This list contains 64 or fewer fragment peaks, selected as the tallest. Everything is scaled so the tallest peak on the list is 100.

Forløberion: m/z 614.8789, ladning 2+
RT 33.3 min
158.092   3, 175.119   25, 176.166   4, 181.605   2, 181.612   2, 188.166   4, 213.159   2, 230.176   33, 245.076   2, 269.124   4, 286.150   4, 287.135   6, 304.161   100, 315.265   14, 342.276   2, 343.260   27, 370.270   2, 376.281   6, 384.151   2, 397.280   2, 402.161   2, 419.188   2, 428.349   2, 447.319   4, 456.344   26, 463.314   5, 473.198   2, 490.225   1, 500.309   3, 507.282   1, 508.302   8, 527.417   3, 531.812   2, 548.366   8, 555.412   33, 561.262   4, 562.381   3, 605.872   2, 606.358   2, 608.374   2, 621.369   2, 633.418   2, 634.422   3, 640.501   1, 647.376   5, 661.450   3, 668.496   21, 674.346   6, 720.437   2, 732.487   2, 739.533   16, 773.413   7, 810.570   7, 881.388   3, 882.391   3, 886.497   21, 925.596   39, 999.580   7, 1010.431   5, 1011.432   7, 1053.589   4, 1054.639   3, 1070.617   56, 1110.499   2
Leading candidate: [TMT6plex]-ILVIAADER, 99%
PTMs: a TMT 6/10/11-plex tag on the N-terminus
Formula: C52[13C]4H98N13[15N]O16
Calculated monoisotopic mass: 1227.7390 Da
Precursor error: +3.5 ppm
Matched intensity: 66%
Cleavages seen: 8 of 8
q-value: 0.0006
From protein: Protein/nucleic acid deglycase HchA (hchA, Q8XB78)
Measured neutral mass: 1227.743 Da
Order taken from the database: none
Peak annotations: 158.092 = y1-NH3+, 175.119 = y1+, 213.159 = int. LV, 245.076 = int. DE, 286.150 = y2-H2O+, 287.135 = y2-NH3+, 304.161 = y2+, 315.265 = a1+, 343.260 = b1+, 397.280 = int. LVIA, 402.161 = y3-NH3+, 419.188 = y3+, 428.349 = a2+, 456.344 = b2+, 473.198 = y4-NH3+, 490.225 = y4+, 527.417 = a3+, 555.412 = b3+, 561.262 = y5+, 605.872 = parent-H2O++, 606.358 = parent-NH3++, 640.501 = a4+, 668.496 = b4+, 674.346 = y6+, 739.533 = b5+, 773.413 = y7+, 810.570 = b6+, 886.497 = y8+, 925.596 = b7+, 1054.639 = b8+

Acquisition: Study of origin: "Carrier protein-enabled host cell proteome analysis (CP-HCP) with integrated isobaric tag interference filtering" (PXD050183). organism=Escherichia coli. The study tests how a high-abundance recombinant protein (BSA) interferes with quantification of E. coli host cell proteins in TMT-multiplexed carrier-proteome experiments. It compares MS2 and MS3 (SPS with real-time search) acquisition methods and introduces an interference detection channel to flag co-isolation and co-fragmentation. Sample conditions: strain: DH5-alpha; material: cell lysate digest; medium: LB broth. The proteins had been digested by trypsin. The fragmentation method was HCD, and the measurements were made on Orbitrap Fusion.